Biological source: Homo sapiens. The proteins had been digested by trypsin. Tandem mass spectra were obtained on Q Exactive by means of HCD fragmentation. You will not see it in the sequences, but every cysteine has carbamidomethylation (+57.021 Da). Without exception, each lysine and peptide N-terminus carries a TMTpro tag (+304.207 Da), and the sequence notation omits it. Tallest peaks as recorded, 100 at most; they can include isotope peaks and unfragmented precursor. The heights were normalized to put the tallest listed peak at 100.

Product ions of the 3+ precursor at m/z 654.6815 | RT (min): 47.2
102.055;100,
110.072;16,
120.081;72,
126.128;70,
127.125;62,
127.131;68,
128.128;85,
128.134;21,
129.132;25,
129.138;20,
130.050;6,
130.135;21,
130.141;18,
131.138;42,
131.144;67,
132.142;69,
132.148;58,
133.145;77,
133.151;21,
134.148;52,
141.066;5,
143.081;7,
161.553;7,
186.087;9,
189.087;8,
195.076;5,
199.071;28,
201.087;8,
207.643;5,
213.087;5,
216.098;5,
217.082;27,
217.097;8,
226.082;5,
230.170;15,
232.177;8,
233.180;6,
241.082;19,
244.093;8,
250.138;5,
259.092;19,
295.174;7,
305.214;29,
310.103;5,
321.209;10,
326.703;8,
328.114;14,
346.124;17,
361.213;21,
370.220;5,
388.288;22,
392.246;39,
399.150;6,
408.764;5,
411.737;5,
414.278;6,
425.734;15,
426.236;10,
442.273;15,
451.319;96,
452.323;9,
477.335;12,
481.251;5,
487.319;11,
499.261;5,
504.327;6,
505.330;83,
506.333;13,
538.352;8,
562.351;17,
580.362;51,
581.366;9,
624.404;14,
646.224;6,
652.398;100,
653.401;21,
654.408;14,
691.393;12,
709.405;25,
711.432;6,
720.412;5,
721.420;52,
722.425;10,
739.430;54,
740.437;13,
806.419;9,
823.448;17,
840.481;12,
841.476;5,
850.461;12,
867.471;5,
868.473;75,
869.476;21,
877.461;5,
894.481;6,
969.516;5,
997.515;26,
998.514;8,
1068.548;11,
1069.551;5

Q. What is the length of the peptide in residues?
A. Peptide length = 12 residues.

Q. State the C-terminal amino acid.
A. K, that is, lysine.

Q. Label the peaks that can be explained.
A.
451.319,y(1) +K
580.362,y(2) +E
709.405,y(3) +E
823.448,y(4) +N
894.481,y(5) +A
392.246,b(1) +S
505.330,b(2) +L
652.398,b(3) +F
739.430,b(4) +S
868.473,b(5) +E
997.515,b(6) +E
1068.548,b(7) +A
562.351,y(2)-H2O
691.393,y(3)-H2O
806.419,y(4)-NH3
877.461,y(5)-NH3
487.319,b(2)-H2O
721.420,b(4)-H2O
850.461,b(5)-H2O
477.335,a(2)
624.404,a(3)
711.432,a(4)
840.481,a(5)
969.516,a(6)
143.081,int. AA
186.087,int. AN
189.087,int. SE-CO
199.071,int. SE-H2O
201.087,int. EA
216.098,int. NE-CO
217.082,int. SE
226.082,int. NE-H2O
241.082,int. EE-H2O
244.093,int. NE
259.092,int. EE
328.114,int. SEE-H2O
346.124,int. SEE
102.055,imm(E)
120.081,imm(F)
305.214,cleaved tag
126.128,reporter
127.125,reporter
127.131,reporter
128.128,reporter
128.134,reporter
129.132,reporter
129.138,reporter
130.135,reporter
130.141,reporter
131.138,reporter
131.144,reporter
132.142,reporter
132.148,reporter
133.145,reporter
133.151,reporter
134.148,reporter
452.323,y(1)+i
506.333,b(2)+i
581.366,y(2)+i
653.401,b(3)+i
654.408,b(3)+2i
722.425,b(4)-H2O+i
740.437,b(4)+i
869.476,b(5)+i
998.514,b(6)+i
1069.551,b(7)+i

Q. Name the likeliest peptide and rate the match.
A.
#1 SLFSEEAANEEK [almost certain]

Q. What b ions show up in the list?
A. b1, b2, b3, b4, b5, b6 and b7.

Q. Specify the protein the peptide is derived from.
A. Steroid receptor RNA activator 1 (SRA1, Q9HD15), residues 195 to 206.